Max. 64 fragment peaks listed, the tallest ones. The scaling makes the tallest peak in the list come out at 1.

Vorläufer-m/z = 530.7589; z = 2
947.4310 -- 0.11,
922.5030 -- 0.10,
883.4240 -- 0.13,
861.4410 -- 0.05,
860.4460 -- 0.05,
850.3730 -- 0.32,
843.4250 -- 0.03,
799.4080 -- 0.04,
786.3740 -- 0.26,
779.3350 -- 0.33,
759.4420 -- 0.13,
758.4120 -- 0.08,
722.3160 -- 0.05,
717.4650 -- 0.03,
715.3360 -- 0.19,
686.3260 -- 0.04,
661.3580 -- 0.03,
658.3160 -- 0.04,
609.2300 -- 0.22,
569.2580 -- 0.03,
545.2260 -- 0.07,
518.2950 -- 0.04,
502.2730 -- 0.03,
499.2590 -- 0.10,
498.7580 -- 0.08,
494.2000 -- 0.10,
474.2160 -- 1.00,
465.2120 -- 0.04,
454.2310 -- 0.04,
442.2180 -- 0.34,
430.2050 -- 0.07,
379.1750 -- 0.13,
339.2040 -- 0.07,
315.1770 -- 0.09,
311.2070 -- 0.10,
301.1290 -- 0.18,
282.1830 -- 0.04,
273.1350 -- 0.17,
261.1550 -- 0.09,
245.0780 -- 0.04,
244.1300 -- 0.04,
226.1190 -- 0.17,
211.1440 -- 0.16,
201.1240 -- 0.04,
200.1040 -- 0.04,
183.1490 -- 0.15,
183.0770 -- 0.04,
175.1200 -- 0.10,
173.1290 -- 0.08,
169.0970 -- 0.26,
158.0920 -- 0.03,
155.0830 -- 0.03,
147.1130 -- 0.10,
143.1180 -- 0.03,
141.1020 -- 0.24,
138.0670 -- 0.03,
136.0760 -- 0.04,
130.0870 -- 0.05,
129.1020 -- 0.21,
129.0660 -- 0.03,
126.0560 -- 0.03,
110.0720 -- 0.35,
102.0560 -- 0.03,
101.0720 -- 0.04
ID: IPAGIDDGM(ox)R
Confidence: 99%
PTMs: oxidation on M9; Elemental formula: C43H73N13O16S; Mass error: +1.3 ppm; Share of listed intensity explained: 61%; Cleavages seen: 8 of 9; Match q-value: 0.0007; Protein match: Chaperone protein DnaJ (dnaJ, Q2SYZ3); Species: Burkholderia thailandensis; Neutral mass: 1059.503 Da
Matched peaks: 158.0920: y1-NH3+, 175.1200: y1+, 183.1490: a2+, 211.1440: b2+, 226.1190: internal PAG, 282.1830: b3+, 311.2070: a4+, 315.1770: y3-CH4SO+, 339.2040: b4+, 379.1750: y3+, 430.2050: y4-CH4SO+, 442.2180: y9-CH4SO++, 454.2310: internal PAGID, 465.2120: y9-H2O++, 474.2160: y9++, 494.2000: y4+, 498.7580: precursor-CH4SO++, 499.2590: precursor-CH4SO++ isotope, 569.2580: internal PAGIDD, 609.2300: y5+, 658.3160: y6-CH4SO+, 715.3360: y7-CH4SO+, 722.3160: y6+, 779.3350: y7+, 786.3740: y8-CH4SO+, 850.3730: y8+, 883.4240: y9-CH4SO+, 947.4310: y9+

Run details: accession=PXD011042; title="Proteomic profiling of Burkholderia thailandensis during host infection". Species in the dataset: Homo sapiens and Burkholderia thailandensis. Sample conditions: extract: total lysate (input); fraction: gel band 9. Proteins were proteolysed with trypsin. The spectra were recorded on Q Exactive.